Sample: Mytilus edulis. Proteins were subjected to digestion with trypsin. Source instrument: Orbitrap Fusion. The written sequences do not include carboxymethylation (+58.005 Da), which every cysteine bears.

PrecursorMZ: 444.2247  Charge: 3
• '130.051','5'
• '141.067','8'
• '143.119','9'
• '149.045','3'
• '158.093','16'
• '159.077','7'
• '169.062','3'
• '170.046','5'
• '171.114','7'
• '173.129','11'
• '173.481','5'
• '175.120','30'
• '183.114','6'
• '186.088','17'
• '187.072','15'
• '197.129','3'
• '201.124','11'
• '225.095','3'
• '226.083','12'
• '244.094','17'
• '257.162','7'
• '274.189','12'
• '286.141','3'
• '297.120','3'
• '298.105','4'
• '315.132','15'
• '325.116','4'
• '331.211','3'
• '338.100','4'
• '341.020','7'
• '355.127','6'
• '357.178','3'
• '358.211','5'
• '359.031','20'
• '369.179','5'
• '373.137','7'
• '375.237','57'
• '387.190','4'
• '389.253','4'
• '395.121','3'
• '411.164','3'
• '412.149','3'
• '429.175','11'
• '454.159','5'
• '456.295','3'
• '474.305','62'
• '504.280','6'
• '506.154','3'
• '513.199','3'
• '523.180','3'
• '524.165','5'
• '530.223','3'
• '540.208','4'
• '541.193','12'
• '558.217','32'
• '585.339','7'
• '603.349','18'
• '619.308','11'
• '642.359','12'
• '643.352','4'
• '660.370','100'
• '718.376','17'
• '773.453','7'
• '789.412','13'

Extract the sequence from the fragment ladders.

Converting the precursor at m/z 444.2247 (3+) to neutral mass gives 1329.652 Da.

y ions in order from the C-terminus, measured from water plus a proton (19.018):
y1 175.120: +156.102 = R
y2 274.189: +99.069 = V
y3 375.237: +101.048 = T
y4 474.305: +99.068 = V
y5 603.349: +129.044 = E
y6 660.370: +57.021 = G
y7 773.453: +113.083 = L/I
Remainder from the last y ion to MH+: 557.21 = a gap (residues unknown)

b-ion series, N-terminus onward, starting at 1.007 (a proton):
b2 186.088: +185.081 = a gap that may be A + N, or G + Q (this step gives no order)
b3 315.132: +129.044 = E
b4 429.175: +114.043 = N
b5 558.217: +129.042 = E

Reading, N- to C-terminus: (185.081 Da)ENELGEVTVR (unresolved stretches are given as masses). I and L are not distinguished.

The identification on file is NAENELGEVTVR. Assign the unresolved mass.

- NA: calculated 185.080, observed 185.081
Whole peptide: calculated 1329.652 Da, measured 1329.652.

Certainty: 99%
Explained peaks: y1 at 175.120, y2 at 274.189, y3 at 375.237, y4 at 474.305, y5 at 603.349, y6 at 660.370, y7 at 773.453, b2 at 186.088, b3 at 315.132, b4 at 429.175, b5 at 558.217, y2-NH3 at 257.162, y3-NH3 at 358.211, y4-H2O at 456.295, y5-H2O at 585.339, y6-H2O at 642.359, b2-NH3 at 169.062, b3-H2O at 297.120, b3-NH3 at 298.105, b4-H2O at 411.164, b4-NH3 at 412.149, b5-H2O at 540.208, b5-NH3 at 541.193, a2 at 158.093, a5 at 530.223, internal-LG-CO at 143.119, internal-GE-CO at 159.077, internal-LG at 171.114, internal-VT-CO at 173.129, internal-VT-H2O at 183.114, internal-GE at 187.072, internal-VT at 201.124, internal-EN-H2O at 226.083, internal-EN at 244.094, internal-GEV at 286.141, internal-ENE-H2O at 355.127, internal-NEL at 357.178, internal-ENE at 373.137, internal-GEVT at 387.190